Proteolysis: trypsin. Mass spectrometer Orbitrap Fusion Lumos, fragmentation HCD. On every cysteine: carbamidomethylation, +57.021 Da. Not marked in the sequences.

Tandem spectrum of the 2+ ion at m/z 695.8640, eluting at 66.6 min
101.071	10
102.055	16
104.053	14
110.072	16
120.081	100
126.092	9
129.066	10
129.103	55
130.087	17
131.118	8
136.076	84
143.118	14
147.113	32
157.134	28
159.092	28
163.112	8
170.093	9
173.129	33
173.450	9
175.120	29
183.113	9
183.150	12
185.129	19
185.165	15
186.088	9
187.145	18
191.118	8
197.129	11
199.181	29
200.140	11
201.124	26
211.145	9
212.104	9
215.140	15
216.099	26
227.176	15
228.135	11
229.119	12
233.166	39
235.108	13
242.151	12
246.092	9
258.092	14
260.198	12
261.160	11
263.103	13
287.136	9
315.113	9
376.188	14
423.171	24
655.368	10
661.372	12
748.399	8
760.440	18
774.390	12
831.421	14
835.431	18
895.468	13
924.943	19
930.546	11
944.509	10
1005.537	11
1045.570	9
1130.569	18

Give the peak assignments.
y1 +K at 147.11, y2 +I at 260.20, y7 at 831.42, y8 +L at 944.51, y10 +DA at 1130.57, b2 +IF at 261.16, b3 +D at 376.19, y1-H2O at 129.10, y1-NH3 at 130.09, a2 at 233.17, immonium E at 102.06, immonium F at 120.08

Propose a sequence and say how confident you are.
1. IFDALNDVENIK: 99%

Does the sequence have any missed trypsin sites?
The peptide contains none.

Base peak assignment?
Peak m/z 120.081 -> immonium F: the immonium ion of phenylalanine.